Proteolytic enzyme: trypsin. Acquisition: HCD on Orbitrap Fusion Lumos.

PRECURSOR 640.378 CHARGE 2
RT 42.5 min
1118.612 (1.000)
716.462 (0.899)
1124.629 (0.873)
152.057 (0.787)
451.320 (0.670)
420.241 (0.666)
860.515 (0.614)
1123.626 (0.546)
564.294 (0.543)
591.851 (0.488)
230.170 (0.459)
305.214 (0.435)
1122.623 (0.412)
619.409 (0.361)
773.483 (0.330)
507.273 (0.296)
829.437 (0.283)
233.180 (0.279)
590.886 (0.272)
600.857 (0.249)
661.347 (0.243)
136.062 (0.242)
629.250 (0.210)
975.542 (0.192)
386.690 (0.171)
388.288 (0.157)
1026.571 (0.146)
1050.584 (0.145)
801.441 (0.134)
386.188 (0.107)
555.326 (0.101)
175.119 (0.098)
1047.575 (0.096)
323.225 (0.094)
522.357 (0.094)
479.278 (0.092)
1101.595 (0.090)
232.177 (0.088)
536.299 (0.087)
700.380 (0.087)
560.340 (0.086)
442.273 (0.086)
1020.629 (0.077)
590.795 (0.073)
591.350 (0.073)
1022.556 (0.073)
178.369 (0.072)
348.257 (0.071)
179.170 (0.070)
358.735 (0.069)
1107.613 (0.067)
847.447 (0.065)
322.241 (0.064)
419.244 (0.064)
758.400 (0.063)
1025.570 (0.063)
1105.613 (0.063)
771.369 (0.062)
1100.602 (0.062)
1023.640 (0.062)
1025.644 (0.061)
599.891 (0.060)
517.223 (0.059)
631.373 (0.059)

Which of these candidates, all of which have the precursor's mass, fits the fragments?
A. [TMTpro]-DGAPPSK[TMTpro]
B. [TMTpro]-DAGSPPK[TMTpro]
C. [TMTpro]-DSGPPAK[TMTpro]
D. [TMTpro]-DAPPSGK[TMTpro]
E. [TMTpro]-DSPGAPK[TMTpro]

[TMTpro]-DSGPPAK[TMTpro], option C. Matched b and y ion counts: 4 for A, 4 for B, 13 for C, 4 for D and 8 for E.

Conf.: 0.99
Peaks accounted for: whole tag (305.214), y4++ (358.735), b1 (420.241), y1 (451.320), a2 (479.278), b2 (507.273), y2 (522.357), a3 (536.299), b3 (564.294), y3 (619.409), parent-H2O++ (631.373), b4 (661.347), y4 (716.462), b5 (758.400), y5 (773.483), a6 (801.441), b6 (829.437), y6 (860.515)